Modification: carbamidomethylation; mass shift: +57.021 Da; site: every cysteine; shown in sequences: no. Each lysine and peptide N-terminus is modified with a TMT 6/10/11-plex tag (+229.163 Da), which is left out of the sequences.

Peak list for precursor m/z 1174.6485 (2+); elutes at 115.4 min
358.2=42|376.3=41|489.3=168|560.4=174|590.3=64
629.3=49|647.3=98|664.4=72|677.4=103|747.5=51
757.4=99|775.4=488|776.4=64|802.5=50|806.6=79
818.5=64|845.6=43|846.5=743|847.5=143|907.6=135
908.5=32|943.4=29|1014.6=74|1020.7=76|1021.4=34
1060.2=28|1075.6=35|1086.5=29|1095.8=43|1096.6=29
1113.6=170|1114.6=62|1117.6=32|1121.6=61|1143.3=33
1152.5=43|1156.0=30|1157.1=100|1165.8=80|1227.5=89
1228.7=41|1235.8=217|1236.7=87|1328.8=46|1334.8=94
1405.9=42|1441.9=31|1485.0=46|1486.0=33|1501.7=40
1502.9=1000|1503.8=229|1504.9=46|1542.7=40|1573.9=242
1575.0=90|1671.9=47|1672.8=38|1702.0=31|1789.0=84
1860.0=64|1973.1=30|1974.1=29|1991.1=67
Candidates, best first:
  QMASQAPAVNTLTESTLK | 99%
Modified residues: only the fixed ones | Elemental formula: C95[13C]8H176N24[15N]2O33S | Calculated mass: 2347.2823 Da | Precursor error: +0.1 ppm | Intensity explained: 87% | Bonds covered: 16 of 17 | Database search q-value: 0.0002 | Protein match: Nuclear pore complex protein Nup214 (NUP214, P35658) | Taxon: Homo sapiens | Order not shown by the fragments: T16-L17
Peak annotations: y1+ +K (376.3), y3+ +TL (590.3), y4+ +S (677.4), y5+ +E (806.6), y6+ +T (907.6), y7+ +L (1020.7), y8+ +T (1121.6), y9+ +N (1235.8), y10+ +V (1334.8), y11+ +A (1405.9), y12+ +P (1502.9), y13+ +A (1573.9), y14+ +Q (1702.0), y15+ +S (1789.0), y17+ +MA (1991.1), b1+ +Q (358.2), b2+ +M (489.3), b3+ +A (560.4), b4+ +S (647.3), b5+ +Q (775.4), b6+ +A (846.5), b7+ +P (943.4), b8+ +A (1014.6), b9+ +V (1113.6), b10+ +N (1227.5), b11+ +T (1328.8), b12+ +L (1441.9), b13+ +T (1542.7), b14+ +E (1671.9), y12-H2O+ (1485.0), b4-H2O+ (629.3), b5-H2O+ (757.4), a5+ (747.5), a6+ (818.5), precursor-H2O++ (1165.8), b5+ isotope (776.4), b6+ isotope (847.5), y6+ isotope (908.5), b9+ isotope (1114.6), b10+ isotope (1228.7), y9+ isotope (1236.7), y12+ isotope (1503.8), y13+ isotope (1575.0), b14+ isotope (1672.8)

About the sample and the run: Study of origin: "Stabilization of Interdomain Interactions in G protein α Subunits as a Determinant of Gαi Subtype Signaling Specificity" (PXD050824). Origin (species): Homo sapiens. Protease for the digest: trypsin. Acquired on Orbitrap Fusion with CID. Fragments were measured at unit resolution, so match them within 0.5 m/z.